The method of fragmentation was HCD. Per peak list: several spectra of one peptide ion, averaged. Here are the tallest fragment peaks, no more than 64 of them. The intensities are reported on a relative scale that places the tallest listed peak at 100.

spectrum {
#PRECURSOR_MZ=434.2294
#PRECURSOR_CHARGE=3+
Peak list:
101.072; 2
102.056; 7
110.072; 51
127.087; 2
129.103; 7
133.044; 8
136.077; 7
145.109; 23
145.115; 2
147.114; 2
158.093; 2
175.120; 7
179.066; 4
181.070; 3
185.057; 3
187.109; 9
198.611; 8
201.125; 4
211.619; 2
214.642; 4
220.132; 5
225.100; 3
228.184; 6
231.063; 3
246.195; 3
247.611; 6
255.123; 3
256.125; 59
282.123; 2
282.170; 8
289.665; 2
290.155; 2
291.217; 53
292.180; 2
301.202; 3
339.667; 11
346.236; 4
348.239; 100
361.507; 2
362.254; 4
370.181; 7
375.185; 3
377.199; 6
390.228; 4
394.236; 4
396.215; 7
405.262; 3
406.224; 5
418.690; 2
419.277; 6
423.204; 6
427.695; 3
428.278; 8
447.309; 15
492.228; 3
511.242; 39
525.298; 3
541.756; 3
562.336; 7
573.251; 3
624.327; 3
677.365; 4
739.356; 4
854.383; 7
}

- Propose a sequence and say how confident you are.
  (itraq4)-HNDLDDVGK(itraq4) - 99%

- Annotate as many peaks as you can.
  110.072 H immonium, 145.109 cleaved tag, 198.611 b2++, 231.063 int DD, 247.611 b3-NH3++, 256.125 b3++, 282.170 b1, 291.217 y1, 348.239 y2, 370.181 b5++, 396.215 b2, 418.690 b6-H2O++, 427.695 b6++, 447.309 y3, 511.242 b3, 562.336 y4, 624.327 b4, 677.365 y5, 739.356 b5, 854.383 b6

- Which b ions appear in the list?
  b1, b2, b3, b4, b5 and b6.

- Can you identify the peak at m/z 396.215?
  The peak at m/z 396.215 belongs to b2, i.e. the first 2 residues (HN), charge 1+.

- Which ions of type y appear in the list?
  y1, y2, y3, y4 and y5.